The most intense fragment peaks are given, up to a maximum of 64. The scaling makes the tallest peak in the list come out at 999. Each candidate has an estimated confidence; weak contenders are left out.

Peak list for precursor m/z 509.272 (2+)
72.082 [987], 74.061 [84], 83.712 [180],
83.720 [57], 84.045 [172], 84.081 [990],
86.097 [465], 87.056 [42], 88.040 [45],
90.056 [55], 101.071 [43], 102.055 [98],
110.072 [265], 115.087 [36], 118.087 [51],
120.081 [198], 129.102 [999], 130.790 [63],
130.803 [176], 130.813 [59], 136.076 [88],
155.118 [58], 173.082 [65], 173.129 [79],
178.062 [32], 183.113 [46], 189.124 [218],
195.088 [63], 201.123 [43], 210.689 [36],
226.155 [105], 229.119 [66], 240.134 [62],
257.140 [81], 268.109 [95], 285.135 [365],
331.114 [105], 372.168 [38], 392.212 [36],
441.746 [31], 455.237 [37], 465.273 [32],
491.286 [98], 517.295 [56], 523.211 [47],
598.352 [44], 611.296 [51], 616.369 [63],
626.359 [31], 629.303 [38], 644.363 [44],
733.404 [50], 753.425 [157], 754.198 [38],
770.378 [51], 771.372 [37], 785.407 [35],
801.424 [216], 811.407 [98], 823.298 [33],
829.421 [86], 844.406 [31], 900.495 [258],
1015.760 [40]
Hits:
1. FHSKESIVA: 98%
PTMs: none | Formula: C46H72N12O14 | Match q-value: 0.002 | Protein's organism: Homo sapiens | Neutral mass: 1016.529 Da
Fragment ions: immonium K-NH3 84.08, immonium V 72.08, immonium L/I 86.10, b2+ 285.14, immonium H 110.07, y2+ 189.12, a7+ 801.42, immonium F 120.08, immonium E-H2O 84.05, b7-H2O+ 811.41, immonium E 102.06, b7+ 829.42, a2+ 257.14, y1+ 90.06, b5-H2O+ 611.30, y7+ 733.40, b5+ 629.30, b3+ 372.17

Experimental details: The sample was obtained from Homo sapiens. Recorded for this sample: material: leukemic blasts; clinical group: acute myeloid leukemia; extract: MHC class I peptides. Protease digestion: not performed. Measurements were performed with Q Exactive HF as the instrument.